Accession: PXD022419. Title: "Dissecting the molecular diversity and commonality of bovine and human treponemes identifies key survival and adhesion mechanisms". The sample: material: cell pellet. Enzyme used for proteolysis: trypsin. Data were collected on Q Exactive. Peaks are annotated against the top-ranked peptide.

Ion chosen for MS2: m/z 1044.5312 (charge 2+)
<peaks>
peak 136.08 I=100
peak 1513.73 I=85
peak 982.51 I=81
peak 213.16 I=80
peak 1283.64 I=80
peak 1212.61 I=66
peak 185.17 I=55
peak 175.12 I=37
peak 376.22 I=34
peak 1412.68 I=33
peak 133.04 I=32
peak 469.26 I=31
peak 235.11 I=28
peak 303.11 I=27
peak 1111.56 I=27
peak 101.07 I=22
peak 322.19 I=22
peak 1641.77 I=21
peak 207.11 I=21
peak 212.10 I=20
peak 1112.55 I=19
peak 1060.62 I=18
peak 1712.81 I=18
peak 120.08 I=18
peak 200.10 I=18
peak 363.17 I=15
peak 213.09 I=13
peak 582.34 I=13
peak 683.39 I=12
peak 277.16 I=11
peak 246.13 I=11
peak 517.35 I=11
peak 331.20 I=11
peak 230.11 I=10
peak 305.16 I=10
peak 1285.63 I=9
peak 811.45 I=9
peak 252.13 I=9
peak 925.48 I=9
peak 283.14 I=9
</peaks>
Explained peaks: 175.12 is y1 | 322.19 is y2 | 469.26 is y3 | 582.34 is y4 | 683.39 is y5 | 811.45 is y6 | 925.48 is y7 | 982.51 is y8 | 1111.56 is y9 | 1212.61 is y10 | 1283.64 is y11 | 1412.68 is y12 | 1513.73 is y13 | 213.16 is b2 | 376.22 is b3 | 305.16 is y2-17 | 185.17 is a2 | 200.10 is int. AQ | 207.11 is int. YA-28 | 212.10 is int. QT-18 | 230.11 is int. QT | 235.11 is int. YA | 277.16 is int. LY | 363.17 is int. YAQ | 101.07 is imm Q | 120.08 is imm F | 136.08 is imm Y
Candidates:
#1 VLYAQTEATEGNQTLFFR - confident
Theoretical neutral mass: 2087.0324 Da; Explained intensity: 82%; Bond coverage: 15 of 17; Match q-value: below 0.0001; From protein: DUF2259 domain-containing protein (HMPREF9195_00234, A0AA87NRG4); Location: 112-129; Neutral mass: 2087.048 Da